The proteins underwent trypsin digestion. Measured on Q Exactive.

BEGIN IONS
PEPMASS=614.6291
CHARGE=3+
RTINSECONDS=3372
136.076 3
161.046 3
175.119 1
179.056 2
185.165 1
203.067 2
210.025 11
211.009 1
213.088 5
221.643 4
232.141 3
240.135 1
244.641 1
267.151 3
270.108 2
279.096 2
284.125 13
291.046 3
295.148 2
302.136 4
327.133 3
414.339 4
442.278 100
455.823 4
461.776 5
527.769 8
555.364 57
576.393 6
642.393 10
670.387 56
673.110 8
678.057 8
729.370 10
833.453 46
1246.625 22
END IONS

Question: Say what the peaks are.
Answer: 175.119 = y1; 232.141 = y2; 442.278 = y4; 221.643 = y4^2+; 555.364 = y5; 670.387 = y6; 833.453 = y7; 203.067 = b2; 302.136 = b3; 284.125 = b3-H2O; 213.088 = int(PD); 270.108 = int(GPD); 279.096 = int(DY); 327.133 = int(GGPD); 136.076 = imm. Y

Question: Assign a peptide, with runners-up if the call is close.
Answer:
  DSVFFSGGPDYDLPLGR (0.99)

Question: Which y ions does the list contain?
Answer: y1, y2, y4, y5, y6 and y7.

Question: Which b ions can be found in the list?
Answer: b2 and b3.